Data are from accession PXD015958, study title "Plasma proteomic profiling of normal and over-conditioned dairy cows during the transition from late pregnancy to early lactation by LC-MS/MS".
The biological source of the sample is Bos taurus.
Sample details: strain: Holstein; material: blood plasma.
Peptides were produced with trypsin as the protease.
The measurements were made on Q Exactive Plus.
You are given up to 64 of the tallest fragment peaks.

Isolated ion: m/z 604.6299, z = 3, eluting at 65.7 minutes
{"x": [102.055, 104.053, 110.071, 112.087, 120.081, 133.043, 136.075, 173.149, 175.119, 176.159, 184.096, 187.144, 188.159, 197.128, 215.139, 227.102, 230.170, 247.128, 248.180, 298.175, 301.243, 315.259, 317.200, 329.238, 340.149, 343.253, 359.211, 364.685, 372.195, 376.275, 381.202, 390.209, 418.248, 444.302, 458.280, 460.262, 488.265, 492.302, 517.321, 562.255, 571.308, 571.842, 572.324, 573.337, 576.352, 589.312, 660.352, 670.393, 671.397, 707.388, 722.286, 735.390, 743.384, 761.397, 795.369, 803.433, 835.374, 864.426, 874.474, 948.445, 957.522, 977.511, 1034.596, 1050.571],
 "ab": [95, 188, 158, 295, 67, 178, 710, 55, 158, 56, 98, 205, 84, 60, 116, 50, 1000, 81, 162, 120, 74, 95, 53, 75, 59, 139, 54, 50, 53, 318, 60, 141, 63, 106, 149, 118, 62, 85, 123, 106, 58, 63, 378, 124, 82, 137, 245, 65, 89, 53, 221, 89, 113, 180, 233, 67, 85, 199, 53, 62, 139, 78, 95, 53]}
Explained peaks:
y1 +R: 175.119
y3 +NT: 390.209
y5 +GD: 562.255
y6 +C(cam): 722.286
y7 +L: 835.374
y8 +L: 948.445
b1 +(tmt)-K(succ): 458.280
b2 +N: 572.324
b3 +Y: 735.390
b4 +E: 864.426
b5 +L: 977.511
y3-H2O: 372.195
a3: 707.388
Imm-E: 102.055
Imm-R-NH3: 112.087
Imm-C(cam): 133.043
Imm-Y: 136.075
whole tag: 230.170
Proposed sequence: (tmt)-K(succ)NYELLC(cam)GDNTR
Confidence: 0.90
Could also be: none
Chemical formula: C73[13C]4H123N20[15N]O27S
Explained intensity: 46%
Bond coverage: 9 of 11
Source protein: Serotransferrin (TF, Q29443)
Protein positions: 244-255
Measured neutral mass: 1810.868 Da